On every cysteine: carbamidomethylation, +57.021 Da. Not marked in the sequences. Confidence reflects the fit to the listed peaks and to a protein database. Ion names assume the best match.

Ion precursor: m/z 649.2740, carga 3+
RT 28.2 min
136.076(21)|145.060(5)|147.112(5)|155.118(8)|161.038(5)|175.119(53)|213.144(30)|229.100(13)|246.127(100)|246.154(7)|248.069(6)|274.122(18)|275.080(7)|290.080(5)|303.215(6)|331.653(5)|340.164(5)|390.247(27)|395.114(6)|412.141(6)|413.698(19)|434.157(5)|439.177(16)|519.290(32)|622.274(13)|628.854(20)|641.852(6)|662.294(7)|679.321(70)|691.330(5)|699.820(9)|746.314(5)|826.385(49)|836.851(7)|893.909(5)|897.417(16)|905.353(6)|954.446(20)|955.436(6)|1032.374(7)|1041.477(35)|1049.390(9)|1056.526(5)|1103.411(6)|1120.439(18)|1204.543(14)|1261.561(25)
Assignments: imm(Y) = 136.08, internal SG = 145.06, y1 = 175.12, a2 = 246.13, b2 = 274.12, internal CN = 275.08, internal CE = 290.08, y2 = 303.22, y5-NH3(2+) = 331.65, y5(2+) = 340.16, y3 = 390.25, internal CNH = 412.14, y6(2+) = 413.70, b3 = 434.16, y4 = 519.29, y11-H2O(2+) = 622.27, y5-NH3 = 662.29, y5 = 679.32, y12(2+) = 699.82, y6 = 826.39, y14(2+) = 836.85, y7 = 897.42, y8 = 954.45, b9-NH3 = 1032.37, y9 = 1041.48, b9 = 1049.39, b10-NH3 = 1103.41, b10 = 1120.44, y10 = 1204.54, y11 = 1261.56
Proposed peptide: CLCNHGYSGAFCESKR (99%)
PTMs: only the fixed ones
Elemental formula: C79H120N26O26S3
Theoretical neutral mass: 1944.8029 Da
Precursor error: -1.4 ppm
Source protein: Sushi, von Willebrand factor type A, EGF and pentraxin domain-containing protein 1 (DPMN_082738, A0A9D3Y9T2)

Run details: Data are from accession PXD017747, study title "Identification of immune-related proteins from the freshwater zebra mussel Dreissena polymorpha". The sample comes from Dreissena polymorpha. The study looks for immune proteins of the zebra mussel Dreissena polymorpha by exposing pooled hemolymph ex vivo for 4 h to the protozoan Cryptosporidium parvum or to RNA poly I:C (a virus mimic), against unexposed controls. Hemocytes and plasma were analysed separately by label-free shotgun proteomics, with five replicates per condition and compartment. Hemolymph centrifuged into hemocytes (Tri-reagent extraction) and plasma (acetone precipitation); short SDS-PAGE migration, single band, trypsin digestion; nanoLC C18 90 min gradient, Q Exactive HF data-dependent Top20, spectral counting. Digestion: trypsin. The spectra were recorded on Q Exactive HF.